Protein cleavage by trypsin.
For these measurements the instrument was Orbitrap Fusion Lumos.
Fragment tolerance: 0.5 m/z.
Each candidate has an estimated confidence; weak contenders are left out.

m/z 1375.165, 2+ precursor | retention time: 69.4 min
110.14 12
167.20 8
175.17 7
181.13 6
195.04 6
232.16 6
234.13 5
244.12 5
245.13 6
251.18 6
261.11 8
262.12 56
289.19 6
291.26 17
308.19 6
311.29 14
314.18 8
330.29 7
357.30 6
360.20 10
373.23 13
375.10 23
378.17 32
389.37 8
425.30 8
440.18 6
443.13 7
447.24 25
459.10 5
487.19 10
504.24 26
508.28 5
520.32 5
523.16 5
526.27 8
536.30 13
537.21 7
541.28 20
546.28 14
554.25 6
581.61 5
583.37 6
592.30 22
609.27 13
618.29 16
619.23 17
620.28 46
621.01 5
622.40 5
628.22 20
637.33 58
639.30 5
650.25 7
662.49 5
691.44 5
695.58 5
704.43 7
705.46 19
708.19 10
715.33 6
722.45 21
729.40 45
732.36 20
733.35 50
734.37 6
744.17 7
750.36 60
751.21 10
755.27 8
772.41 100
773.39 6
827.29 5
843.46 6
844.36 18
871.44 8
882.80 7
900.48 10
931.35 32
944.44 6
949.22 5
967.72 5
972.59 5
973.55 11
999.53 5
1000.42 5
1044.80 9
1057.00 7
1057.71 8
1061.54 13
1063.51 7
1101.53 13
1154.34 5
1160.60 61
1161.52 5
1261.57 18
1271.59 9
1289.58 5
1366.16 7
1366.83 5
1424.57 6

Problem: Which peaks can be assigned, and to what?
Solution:
| m/z | ion |
|---|---|
| 234.13 | y(2) +SK |
| 291.26 | y(3) +G |
| 378.17 | y(4) +S |
| 541.28 | y(5) +Y |
| 628.22 | y(6) +S |
| 729.40 | y(7) +T |
| 844.36 | y(8) +D |
| 931.35 | y(9) +S |
| 1101.53 | y(11) +GI |
| 1289.58 | y(13) +ST |
| 1057.00 | y(21)^2+ |
| 443.13 | b(4) |
| 637.33 | b(6) +GH |
| 750.36 | b(7) +L |
| 1061.54 | b(10) +PTL |
| 360.20 | y(4)-H2O |
| 523.16 | y(5)-H2O |
| 827.29 | y(8)-NH3 |
| 311.29 | b(3)-NH3 |
| 425.30 | b(4)-H2O |
| 619.23 | b(6)-H2O |
| 620.28 | b(6)-NH3 |
| 732.36 | b(7)-H2O |
| 733.35 | b(7)-NH3 |
| 609.27 | a(6) |
| 722.45 | a(7) or y(15)-H2O^2+ |
| 1271.59 | b(12)-NH3 or y(13)-H2O |
| 1366.16 | prec-H2O^2+ |
| 110.14 | immonium H |
| 734.37 | b(7)-NH3 13C |
| 751.21 | b(7) 13C |

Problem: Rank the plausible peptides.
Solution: QAQDGHLPTLNLTASTGISDTSYSGSK 99%

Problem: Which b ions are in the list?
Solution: b4, b6, b7 and b10.